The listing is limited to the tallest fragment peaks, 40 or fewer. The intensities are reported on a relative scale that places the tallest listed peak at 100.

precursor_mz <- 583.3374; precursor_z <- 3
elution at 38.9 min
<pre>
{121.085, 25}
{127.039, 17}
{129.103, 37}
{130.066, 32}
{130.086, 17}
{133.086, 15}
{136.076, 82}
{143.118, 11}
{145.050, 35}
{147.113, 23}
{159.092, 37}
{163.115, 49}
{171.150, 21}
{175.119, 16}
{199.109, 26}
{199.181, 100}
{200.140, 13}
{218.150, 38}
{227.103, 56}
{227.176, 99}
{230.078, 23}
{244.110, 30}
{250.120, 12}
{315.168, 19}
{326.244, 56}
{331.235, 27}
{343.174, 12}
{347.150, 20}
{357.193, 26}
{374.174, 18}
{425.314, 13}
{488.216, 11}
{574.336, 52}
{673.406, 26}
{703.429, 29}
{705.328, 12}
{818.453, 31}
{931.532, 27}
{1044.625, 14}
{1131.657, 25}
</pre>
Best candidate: LIVVPEFNYVGWLAK, 90%
Modified residues: none; Calculated monoisotopic mass: 1746.9709 Da; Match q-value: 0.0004; Protein: Pyruvate:ferredoxin oxidoreductase alpha subunit (forA, A0A0K2G835); Position in protein: 361-375; Taxon: Nitrospira moscoviensis; Observed mass: 1746.990 Da
Annotation: 129.103 y1-H2O; 130.086 y1-NH3; 136.076 immonium Y; 147.113 y1; 159.092 immonium W; 199.109 internal PE-CO; 199.181 a2; 200.140 y2-H2O; 218.150 y2; 227.103 internal PE; 227.176 b2; 244.110 internal GW; 326.244 b3; 331.235 y3; 357.193 internal GWL; 374.174 internal PEF; 425.314 b4; 488.216 internal PEFN; 574.336 y5; 673.406 y6

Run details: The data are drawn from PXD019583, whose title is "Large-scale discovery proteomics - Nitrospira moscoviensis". The origin of the sample is Nitrospira moscoviensis. Conditions of this sample: strain: M-1; genome: NZ_CP011801.1; material: cells; medium: NOB mineral salts medium with nitrite; setting: membrane bioreactor, steady state; extract: membrane protein fraction (DDM solubilised). Digest: trypsin. MS used: Q Exactive.